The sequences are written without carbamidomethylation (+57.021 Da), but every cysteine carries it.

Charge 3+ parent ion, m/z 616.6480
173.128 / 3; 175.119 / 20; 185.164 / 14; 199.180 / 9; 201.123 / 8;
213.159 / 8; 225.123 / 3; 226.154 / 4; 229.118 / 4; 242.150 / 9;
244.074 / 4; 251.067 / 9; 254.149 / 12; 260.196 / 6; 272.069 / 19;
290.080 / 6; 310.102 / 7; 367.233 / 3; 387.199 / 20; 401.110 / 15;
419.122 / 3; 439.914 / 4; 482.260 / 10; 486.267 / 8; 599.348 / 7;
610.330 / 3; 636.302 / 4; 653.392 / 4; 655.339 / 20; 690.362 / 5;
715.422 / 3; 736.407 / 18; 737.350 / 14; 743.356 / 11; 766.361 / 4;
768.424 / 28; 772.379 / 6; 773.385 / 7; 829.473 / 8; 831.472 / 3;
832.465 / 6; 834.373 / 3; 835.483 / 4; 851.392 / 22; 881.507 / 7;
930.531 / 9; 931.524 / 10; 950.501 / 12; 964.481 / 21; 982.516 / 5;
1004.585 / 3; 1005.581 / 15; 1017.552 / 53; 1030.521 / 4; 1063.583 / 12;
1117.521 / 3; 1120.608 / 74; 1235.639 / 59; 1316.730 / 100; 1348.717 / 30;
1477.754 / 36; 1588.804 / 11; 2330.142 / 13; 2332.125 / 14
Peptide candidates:
* ECELPK(fo)IDVHLVPDR, strong
Mass error: -1.4 ppm; Explained intensity: 29%; Bond coverage: 11 of 14; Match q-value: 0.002; Protein: Complement factor H (CFH, P08603); Residues: 568-582; Taxon: Homo sapiens
Peak annotations:
* 175.119 = y1
* 272.069 = b2-18
* 290.080 = b2
* 367.233 = internal LPK(fo)
* 387.199 = y3
* 401.110 = b3-18
* 419.122 = b3
* 482.260 = internal PK(fo)ID
* 486.267 = y4
* 599.348 = y5
* 736.407 = y6
* 835.483 = y7
* 950.501 = y8
* 1063.583 = y9
* 1316.730 = y11

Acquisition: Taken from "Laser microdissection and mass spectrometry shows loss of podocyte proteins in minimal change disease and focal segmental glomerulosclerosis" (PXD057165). Sample organism: Homo sapiens. The sample: material: kidney glomeruli (laser-microdissected, FFPE biopsy); clinical group: membranous nephropathy. Digested with trypsin. MS instrument: Q Exactive.